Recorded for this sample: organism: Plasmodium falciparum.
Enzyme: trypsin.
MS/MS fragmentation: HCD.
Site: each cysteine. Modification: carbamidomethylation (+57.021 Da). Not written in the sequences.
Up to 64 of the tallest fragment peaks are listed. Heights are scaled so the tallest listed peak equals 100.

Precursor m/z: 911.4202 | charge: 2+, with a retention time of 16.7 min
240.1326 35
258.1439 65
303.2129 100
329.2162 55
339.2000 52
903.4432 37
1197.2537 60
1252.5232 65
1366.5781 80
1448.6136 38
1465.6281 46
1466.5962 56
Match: LGSVVNNEENTCSDKR
Confidence in the match: strong
Next best: none in contention
Modified residues: only the fixed ones
Precursor error: -3.5 ppm
Share of listed intensity explained: 58%
Bonds covered: 4 of 15
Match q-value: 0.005
Assignments: 240.1326 [b3-H2O], 258.1439 [b3], 303.2129 [y2], 339.2000 [b4-H2O], 1252.5232 [y10], 1448.6136 [y12-NH3], 1465.6281 [y12]